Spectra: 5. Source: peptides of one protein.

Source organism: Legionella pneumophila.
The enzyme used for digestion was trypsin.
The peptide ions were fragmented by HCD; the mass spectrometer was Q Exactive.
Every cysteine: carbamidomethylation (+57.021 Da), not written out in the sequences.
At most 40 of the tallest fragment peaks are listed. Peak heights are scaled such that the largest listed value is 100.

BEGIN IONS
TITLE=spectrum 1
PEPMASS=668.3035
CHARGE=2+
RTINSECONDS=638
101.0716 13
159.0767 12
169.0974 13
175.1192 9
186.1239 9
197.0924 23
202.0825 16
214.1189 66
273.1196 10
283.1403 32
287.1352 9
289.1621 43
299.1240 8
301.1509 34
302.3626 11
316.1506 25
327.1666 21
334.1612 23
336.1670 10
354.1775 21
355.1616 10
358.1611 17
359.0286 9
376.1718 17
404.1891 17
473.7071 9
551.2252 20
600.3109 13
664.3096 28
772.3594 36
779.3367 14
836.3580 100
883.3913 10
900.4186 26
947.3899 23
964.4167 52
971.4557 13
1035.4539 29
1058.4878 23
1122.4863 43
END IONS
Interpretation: VNSAQGDLM(ox)DNR
Assignment confidence: firm, 99%
Labelled peaks: 101.0716 (imm(Q)) | 159.0767 (SA internal) | 175.1192 (y1) | 186.1239 (a2) | 197.0924 (b2-NH3) | 202.0825 (NS internal) | 214.1189 (b2) | 273.1196 (NSA internal) | 283.1403 (b3-H2O) | 287.1352 (SAQ internal) | 289.1621 (y2) | 301.1509 (b3) | 354.1775 (b4-H2O) | 355.1616 (b4-NH3) | 404.1891 (y3) | 473.7071 (y8-H2O²⁺) | 551.2252 (y4) | 600.3109 (y5-CH4SO) | 664.3096 (y5) | 772.3594 (y7-CH4SO) | 779.3367 (y6) | 836.3580 (y7) | 900.4186 (y8-CH4SO) | 947.3899 (y8-NH3) | 964.4167 (y8) | 971.4557 (y9-CH4SO) | 1035.4539 (y9) | 1058.4878 (y10-CH4SO) | 1122.4863 (y10)

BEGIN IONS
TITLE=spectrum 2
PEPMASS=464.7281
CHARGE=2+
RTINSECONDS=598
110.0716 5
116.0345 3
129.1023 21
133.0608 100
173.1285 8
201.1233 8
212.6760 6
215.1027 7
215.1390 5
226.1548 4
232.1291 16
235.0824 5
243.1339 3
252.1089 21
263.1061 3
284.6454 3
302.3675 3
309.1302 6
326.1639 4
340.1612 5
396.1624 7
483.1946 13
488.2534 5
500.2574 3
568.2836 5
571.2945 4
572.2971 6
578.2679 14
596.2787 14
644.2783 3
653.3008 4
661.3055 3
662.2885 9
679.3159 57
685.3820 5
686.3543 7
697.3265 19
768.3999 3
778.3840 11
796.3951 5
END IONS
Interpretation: NHGSSITVN
Assignment confidence: firm, 99%
Labelled peaks: 110.0716 (imm(H)) | 116.0345 (y1-NH3) | 133.0608 (y1) | 173.1285 (SI-CO internal) | 201.1233 (SI internal) | 215.1027 (y2-NH3) | 215.1390 (IT internal) | 232.1291 (y2) | 235.0824 (b2-NH3) | 252.1089 (b2) | 309.1302 (b3) | 340.1612 (b7-H2O²⁺) | 396.1624 (b4) | 483.1946 (b5) | 568.2836 (a6) | 578.2679 (b6-H2O) | 596.2787 (b6) | 679.3159 (b7-H2O) | 697.3265 (b7) | 768.3999 (a8) | 778.3840 (b8-H2O) | 796.3951 (b8)

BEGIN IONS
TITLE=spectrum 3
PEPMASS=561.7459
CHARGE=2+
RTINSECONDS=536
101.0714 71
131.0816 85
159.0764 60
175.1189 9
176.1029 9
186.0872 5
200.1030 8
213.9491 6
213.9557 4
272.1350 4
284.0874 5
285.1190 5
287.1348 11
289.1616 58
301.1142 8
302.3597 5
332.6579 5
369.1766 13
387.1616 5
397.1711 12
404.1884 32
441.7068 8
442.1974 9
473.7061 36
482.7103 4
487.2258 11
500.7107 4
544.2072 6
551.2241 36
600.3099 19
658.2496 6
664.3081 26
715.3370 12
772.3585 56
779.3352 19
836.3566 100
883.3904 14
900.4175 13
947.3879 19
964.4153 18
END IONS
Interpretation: SAQGDLM(ox)DNR
Assignment confidence: firm, 99%
Labelled peaks: 101.0714 (imm(Q)) | 131.0816 (a2) | 159.0764 (b2) | 175.1189 (y1) | 186.0872 (QG internal) | 200.1030 (AQ internal) | 272.1350 (y2-NH3) | 287.1348 (b3) | 289.1616 (y2) | 301.1142 (QGD internal) | 332.6579 (y5²⁺) | 387.1616 (y3-NH3) | 404.1884 (y3) | 473.7061 (y8-H2O²⁺) | 482.7103 (y8²⁺) | 487.2258 (y4-CH4SO) | 551.2241 (y4) | 600.3099 (y5-CH4SO) | 664.3081 (y5) | 715.3370 (y6-CH4SO) | 772.3585 (y7-CH4SO) | 779.3352 (y6) | 836.3566 (y7) | 900.4175 (y8-CH4SO) | 947.3879 (y8-NH3) | 964.4153 (y8)

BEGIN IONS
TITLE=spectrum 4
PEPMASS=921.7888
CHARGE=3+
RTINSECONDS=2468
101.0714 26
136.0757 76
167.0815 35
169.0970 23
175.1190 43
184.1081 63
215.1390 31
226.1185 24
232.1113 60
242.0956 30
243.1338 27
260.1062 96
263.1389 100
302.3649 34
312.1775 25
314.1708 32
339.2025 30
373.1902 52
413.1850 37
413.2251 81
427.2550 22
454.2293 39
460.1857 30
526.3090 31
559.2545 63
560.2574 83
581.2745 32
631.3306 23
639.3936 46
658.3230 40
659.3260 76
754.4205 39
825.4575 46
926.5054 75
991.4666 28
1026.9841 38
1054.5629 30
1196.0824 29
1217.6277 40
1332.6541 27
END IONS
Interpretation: QMIGPALAAVNSDYDYQTADLITHR
Assignment confidence: firm, 99%
Labelled peaks: 101.0714 (a1) | 136.0757 (imm(Y)) | 169.0970 (PA internal) | 175.1190 (y1) | 215.1390 (IT internal) | 226.1185 (GPA internal) | 232.1113 (a2) | 242.0956 (b2-H2O) | 260.1062 (b2) | 312.1775 (y2) | 339.2025 (IGPA internal) | 373.1902 (b3) | 413.1850 (b4-NH3) | 413.2251 (y3) | 526.3090 (y4) | 581.2745 (b6-NH3) | 639.3936 (y5) | 658.3230 (y11-NH3²⁺) | 754.4205 (y6) | 825.4575 (y7) | 926.5054 (y8) | 991.4666 (y17²⁺) | 1026.9841 (y18²⁺) | 1054.5629 (y9) | 1196.0824 (y22²⁺) | 1217.6277 (y10) | 1332.6541 (y11)

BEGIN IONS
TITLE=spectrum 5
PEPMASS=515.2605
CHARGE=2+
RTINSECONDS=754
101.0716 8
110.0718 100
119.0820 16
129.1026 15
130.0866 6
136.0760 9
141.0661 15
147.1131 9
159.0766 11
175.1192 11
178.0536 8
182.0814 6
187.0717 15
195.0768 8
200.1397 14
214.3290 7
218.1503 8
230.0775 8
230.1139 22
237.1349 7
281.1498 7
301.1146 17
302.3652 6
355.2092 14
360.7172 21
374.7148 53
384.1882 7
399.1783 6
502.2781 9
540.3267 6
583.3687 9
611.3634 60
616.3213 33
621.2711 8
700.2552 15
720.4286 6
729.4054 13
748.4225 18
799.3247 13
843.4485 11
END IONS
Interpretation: ADNINFHAK
Assignment confidence: firm, 99%
Labelled peaks: 110.0718 (imm(H)) | 129.1026 (y1-H2O) | 130.0866 (y1-NH3) | 147.1131 (y1) | 159.0766 (a2) | 187.0717 (b2) | 200.1397 (y2-H2O) | 218.1503 (y2) | 301.1146 (b3) | 355.2092 (y3) | 399.1783 (NFH internal) | 502.2781 (y4) | 616.3213 (y5) | 729.4054 (y6) | 843.4485 (y7)

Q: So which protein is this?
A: Lpg1974 family pore-forming outer membrane protein (O6C86_10850, A0AAP3HGA8).

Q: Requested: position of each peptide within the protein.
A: NHGSSITVN (102-110), VNSAQGDLMDNR (109-120), SAQGDLMDNR (111-120), QMIGPALAAVNSDYDYQTADLITHR (132-156), ADNINFHAK (205-213).

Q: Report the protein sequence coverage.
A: 53 of 356 residues covered (15%).